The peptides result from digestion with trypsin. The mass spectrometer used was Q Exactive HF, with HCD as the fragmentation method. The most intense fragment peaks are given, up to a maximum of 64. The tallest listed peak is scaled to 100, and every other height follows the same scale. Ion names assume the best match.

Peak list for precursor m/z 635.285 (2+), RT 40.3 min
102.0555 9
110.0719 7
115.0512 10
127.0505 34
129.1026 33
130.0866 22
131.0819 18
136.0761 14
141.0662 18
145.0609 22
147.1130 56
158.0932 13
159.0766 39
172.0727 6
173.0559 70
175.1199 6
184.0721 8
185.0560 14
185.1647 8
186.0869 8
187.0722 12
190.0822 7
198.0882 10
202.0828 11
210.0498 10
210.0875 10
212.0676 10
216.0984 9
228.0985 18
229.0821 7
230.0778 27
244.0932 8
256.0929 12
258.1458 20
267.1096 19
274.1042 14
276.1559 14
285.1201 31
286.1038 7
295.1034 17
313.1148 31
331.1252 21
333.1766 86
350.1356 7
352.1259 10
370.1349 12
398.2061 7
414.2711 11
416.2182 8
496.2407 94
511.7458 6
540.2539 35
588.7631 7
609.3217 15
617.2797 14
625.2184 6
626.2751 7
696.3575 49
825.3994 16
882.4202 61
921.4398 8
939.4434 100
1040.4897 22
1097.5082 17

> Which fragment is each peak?
ion	m/z
imm(E)	102.0555
internal GG	115.0512
y1-H2O	129.1026
y1-NH3	130.0866
internal GT-CO	131.0819
imm(Y)	136.0761
internal GT-H2O	141.0662
a2	145.0609
y1	147.1130
internal GT	159.0766
b2	173.0559
internal GE	187.0722
internal GTG-H2O	198.0882
a3	202.0828
b3-H2O	212.0676
internal GTG	216.0984
b3	230.0778
internal GGE	244.0932
internal N[+0.9840]GT-H2O	256.0929
y2-H2O	258.1458
internal N[+0.9840]GT	274.1042
y2	276.1559
b4-H2O	313.1148
b4	331.1252
y3	333.1766
internal YGE	350.1356
b5-H2O	370.1349
y4	496.2407
y10-H2O++	511.7458
y11-H2O++	540.2539
y5	609.3217
prec-H2O++	626.2751
y6	696.3575
y7	825.3994
y8	882.4202
y9-H2O	921.4398
y9	939.4434
y10	1040.4897
y11	1097.5082

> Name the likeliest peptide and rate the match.
GN[+0.9840]GTGGESIYGEK
Probability: 95%